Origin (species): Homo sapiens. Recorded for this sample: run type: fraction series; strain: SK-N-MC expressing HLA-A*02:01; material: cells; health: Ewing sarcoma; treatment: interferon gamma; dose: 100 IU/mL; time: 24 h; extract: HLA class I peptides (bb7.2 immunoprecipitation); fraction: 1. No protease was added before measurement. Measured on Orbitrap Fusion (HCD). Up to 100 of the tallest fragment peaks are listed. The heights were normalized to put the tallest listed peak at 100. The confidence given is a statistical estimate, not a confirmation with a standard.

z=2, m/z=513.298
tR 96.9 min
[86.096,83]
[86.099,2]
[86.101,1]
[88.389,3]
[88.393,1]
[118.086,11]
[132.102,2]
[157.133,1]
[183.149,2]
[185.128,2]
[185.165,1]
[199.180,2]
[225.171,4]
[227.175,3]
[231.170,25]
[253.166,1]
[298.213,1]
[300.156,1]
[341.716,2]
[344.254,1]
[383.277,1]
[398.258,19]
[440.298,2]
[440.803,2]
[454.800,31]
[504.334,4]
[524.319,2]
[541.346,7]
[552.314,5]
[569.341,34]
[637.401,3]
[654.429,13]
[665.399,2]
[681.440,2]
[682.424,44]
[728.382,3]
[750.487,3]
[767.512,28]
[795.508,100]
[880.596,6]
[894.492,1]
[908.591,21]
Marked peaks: y_1 132.102, y_6 728.382, b_2 185.128, b_3 298.213, b_8 894.492, a_2 157.133, Imm-L/I 86.096
Rank 1: ALLPLEQEL - medium
Observed mass: 1024.581 Da